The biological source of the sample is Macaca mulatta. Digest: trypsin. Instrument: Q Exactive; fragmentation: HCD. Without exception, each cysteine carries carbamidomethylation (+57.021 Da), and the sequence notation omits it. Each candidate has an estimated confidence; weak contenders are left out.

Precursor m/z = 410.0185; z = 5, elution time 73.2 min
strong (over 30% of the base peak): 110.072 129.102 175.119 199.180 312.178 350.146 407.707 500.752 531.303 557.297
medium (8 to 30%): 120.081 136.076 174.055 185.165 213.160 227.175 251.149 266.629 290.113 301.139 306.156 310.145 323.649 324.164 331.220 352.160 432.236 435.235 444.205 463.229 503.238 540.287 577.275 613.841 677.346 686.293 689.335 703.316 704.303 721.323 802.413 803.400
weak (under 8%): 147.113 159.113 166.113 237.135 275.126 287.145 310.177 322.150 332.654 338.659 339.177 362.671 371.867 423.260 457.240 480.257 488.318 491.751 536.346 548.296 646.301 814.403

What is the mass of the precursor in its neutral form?
The calculation (m/z − 1.00728) × 5 returns 2045.056 Da.

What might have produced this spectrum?
(pyro)-QTHLNSGVILSVHHLDHR
Est. probability: 0.99

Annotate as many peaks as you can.
110.072: Imm-H
175.119: y(1)
185.165: internal VI-CO
199.180: internal IL-CO
213.160: internal VI
227.175: internal IL
237.135: internal VH
251.149: internal HL
275.126: internal HH
306.156: internal SVH-H2O
312.178: y(2)
322.150: a(3)
323.649: b(6)-H2O++
324.164: internal SVH
332.654: b(6)++
339.177: y(5)++
350.146: b(3)
352.160: b(7)-H2O++
371.867: y(9)+++
407.707: y(6)++
435.235: a(4)
457.240: y(7)++
463.229: b(4)
491.751: y(8)-H2O++
500.752: y(8)++
503.238: internal HHLD
540.287: y(4)
548.296: y(9)-H2O++
557.297: y(9)++
577.275: b(5)
613.841: y(10)++
646.301: b(6)-H2O
677.346: y(5)
703.316: b(7)-H2O
704.303: b(7)-NH3
721.323: b(7)
814.403: y(6)

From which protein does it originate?
Protein kinase C-binding protein NELL2 (NELL2, F7GWK3), residues 95 to 112.